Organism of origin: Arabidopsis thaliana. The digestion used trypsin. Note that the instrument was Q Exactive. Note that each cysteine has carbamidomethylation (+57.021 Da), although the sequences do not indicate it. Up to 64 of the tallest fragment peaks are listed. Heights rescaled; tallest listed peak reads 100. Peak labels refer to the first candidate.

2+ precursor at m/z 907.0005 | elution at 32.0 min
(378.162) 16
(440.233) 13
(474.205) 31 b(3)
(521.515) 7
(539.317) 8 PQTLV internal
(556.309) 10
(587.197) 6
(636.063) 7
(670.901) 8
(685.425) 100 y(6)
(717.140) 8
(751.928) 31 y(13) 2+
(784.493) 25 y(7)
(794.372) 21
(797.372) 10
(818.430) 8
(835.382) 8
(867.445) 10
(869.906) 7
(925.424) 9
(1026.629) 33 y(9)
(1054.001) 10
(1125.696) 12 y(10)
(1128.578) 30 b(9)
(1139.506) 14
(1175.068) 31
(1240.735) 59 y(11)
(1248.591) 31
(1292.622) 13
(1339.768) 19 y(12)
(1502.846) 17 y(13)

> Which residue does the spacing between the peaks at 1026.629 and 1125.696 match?
The distance between the peaks is 99.067, which fits the residue mass of valine (V), 99.068.

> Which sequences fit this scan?
FYYVDVNKVPQTLVK
Posterior probability: 0.99
Other possibilities: nothing close

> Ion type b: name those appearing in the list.
b3 and b9.

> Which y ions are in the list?
y6, y7, y9, y10, y11, y12 and y13.

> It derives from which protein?
Thioredoxin-like 3-1, chloroplastic (WCRKC1, Q9FG36), residues 153 to 167; it is shared, with other genes numbering 2.

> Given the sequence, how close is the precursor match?
The m/z should be 906.9984 in theory, so the error is +2.4 ppm.